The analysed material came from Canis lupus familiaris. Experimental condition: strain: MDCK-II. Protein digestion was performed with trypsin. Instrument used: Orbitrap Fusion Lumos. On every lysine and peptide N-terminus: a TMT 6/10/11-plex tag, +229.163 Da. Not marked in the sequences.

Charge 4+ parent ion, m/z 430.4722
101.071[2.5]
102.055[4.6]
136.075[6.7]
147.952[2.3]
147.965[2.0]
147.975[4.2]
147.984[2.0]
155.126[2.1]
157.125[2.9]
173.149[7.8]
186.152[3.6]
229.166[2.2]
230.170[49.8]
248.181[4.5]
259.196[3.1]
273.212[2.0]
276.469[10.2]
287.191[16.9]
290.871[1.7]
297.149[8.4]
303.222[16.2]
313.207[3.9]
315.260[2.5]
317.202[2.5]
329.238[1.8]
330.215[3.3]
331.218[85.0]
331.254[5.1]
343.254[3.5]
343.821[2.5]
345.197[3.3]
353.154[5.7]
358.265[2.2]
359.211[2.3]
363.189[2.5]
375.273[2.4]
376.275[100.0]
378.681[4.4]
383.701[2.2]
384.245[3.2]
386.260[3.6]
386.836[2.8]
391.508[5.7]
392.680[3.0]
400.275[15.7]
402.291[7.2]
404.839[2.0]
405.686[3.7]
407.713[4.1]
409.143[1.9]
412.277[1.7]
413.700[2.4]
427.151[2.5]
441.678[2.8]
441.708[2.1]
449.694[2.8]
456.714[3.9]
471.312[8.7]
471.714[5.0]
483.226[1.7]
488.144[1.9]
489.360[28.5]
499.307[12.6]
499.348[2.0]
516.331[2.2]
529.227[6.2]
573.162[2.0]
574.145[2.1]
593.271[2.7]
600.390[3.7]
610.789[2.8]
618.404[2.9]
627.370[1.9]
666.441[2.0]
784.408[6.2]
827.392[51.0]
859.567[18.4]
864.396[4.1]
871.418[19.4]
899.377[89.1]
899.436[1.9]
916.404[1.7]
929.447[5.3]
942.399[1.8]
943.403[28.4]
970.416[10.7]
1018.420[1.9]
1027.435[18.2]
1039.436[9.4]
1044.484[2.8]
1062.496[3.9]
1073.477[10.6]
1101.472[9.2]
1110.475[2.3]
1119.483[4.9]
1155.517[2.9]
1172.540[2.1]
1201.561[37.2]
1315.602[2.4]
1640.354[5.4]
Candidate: TPAQYDASELK + a calcium ion in place of two protons (+37.947 Da) (site open), 0.90
Peak identities: 376.28 = y_1 +K; 489.36 = y_2 +L; 618.40 = y_3 +E; 929.45 = y_6 +D[+37.9469]AS; 610.79 = y_8^2 +QY; 331.22 = b_1 +T; 499.31 = b_3 +PA; 627.37 = b_4 +Q; 943.40 = b_6 +YD[+37.9469]; 1101.47 = b_8 +AS; 358.27 = y_1-H2O; 600.39 = y_3-H2O; 456.71 = y_6-NH3^2; 303.22 = a_1; 400.28 = a_2; 471.31 = a_3; 1073.48 = a_8; 101.07 = imm Q; 102.06 = imm E; 136.08 = imm Y; 230.17 = cleaved tag